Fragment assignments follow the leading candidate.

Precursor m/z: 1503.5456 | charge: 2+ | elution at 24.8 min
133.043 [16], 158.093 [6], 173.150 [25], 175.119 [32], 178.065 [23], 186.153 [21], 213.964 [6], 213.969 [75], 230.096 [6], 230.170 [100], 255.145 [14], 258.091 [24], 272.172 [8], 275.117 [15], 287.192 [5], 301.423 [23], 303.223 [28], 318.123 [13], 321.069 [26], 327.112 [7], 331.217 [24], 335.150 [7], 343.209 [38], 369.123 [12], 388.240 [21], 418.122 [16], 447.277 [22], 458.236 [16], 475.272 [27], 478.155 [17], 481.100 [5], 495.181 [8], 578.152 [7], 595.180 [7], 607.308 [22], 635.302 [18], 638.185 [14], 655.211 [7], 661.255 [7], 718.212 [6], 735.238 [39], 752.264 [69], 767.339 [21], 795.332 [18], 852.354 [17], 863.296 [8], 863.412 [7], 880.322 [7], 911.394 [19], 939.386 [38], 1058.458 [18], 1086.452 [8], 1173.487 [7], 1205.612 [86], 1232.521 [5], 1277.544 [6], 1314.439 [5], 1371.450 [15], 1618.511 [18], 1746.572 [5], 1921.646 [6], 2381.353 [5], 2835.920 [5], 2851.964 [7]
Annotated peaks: 230.170 is tag ion, 752.264 is y5, 735.238 is y5-17, 939.386 is b7, 175.119 is y1, 303.223 is a1, 475.272 is b3, 321.069 is internal-C(+57.02)C(+57.02), 258.091 is internal-PC(+57.02), 331.217 is b1, 447.277 is a3, 607.308 is a4, 767.339 is a5, 388.240 is b2, 911.394 is a7, 635.302 is b4, 795.332 is b5, 1618.511 is y13, 1058.458 is a8, 478.155 is y3-17, 852.354 is b6, 418.122 is internal-PC(+57.02)C(+57.02), 133.043 is imm C(cam), 1371.450 is y11, 638.185 is y4-17, 318.123 is y2-17, 1086.452 is b8, 863.296 is y6-17, 495.181 is y3, 655.211 is y4, 880.322 is y6, 1173.487 is b9, 335.150 is y2, 578.152 is internal-PC(+57.02)C(+57.02)C(+57.02), 158.093 is y1-17, 230.096 is internal-PC(+57.02)-28, 1314.439 is y10, 481.100 is internal-C(+57.02)C(+57.02)C(+57.02), 1746.572 is y14
Best match: (+229.16)-TGSC(+57.02)C(+57.02)GSFSSQSC(+57.02)GGGC(+57.02)C(+57.02)QPC(+57.02)C(+57.02)C(+57.02)R, confident, 99%
Calculated mass: 3005.0733 Da
Error: +1.1 ppm
Matched intensity: 64%
Bonds covered: 19 of 23
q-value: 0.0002
Neutral mass: 3005.077 Da

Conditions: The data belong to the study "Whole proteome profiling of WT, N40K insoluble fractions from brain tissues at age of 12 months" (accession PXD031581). The origin of the sample is Mus musculus. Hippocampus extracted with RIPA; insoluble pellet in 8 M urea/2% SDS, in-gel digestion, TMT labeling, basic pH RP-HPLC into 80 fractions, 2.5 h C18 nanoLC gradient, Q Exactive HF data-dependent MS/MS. Enzyme used for proteolysis: trypsin. Fragmentation by HCD; spectra measured on Q Exactive HF.